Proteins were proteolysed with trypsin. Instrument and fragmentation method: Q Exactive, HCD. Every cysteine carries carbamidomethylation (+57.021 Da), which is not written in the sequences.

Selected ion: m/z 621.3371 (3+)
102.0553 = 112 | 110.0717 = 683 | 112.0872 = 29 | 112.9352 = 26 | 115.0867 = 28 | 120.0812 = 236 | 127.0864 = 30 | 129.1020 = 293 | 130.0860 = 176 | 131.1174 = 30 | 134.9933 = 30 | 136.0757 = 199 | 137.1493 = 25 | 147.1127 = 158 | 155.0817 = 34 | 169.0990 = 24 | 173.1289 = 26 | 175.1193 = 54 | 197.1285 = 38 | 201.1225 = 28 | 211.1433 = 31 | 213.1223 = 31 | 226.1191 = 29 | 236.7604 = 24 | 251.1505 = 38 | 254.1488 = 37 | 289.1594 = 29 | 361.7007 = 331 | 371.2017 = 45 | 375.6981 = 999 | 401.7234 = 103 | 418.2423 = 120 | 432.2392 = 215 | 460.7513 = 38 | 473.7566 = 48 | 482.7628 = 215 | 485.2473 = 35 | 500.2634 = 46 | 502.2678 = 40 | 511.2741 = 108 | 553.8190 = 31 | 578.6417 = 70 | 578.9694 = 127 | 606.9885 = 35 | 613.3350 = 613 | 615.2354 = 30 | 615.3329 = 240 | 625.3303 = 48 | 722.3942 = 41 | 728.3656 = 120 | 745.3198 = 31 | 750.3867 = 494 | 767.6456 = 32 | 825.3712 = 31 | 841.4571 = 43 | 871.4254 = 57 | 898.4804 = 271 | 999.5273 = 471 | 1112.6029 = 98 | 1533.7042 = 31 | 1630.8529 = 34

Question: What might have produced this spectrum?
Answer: VRDIEHLTGLDFYRK
Chance of being right: 99%
Lower-ranked matches: none close

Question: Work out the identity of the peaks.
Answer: {"E immonium": 102.0553, "H immonium": 110.0717, "R-NH3 immonium": 112.0872, "b2-NH3++": 120.0812, "y1-H2O": 129.1020, "y1-NH3": 130.0860, "Y immonium": 136.0757, "y1": 147.1127, "int(HL)": 251.1505, "b3": 371.2017, "b6++": 375.6981, "b7++": 432.2392, "b8-H2O++": 473.7566, "b8++": 482.7628, "y8++": 500.2634, "b9-H2O++": 502.2678, "b9++": 511.2741, "b5": 613.3350, "prec-H2O+++": 615.3329, "b11++": 625.3303, "a6": 722.3942, "y5": 728.3656, "b6": 750.3867, "y6": 841.4571, "y7": 898.4804, "y8": 999.5273, "y9": 1112.6029}

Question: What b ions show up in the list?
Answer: b3, b5, b6, b7, b8, b9 and b11.

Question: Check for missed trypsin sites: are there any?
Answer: The count is 2, after R2 and R14.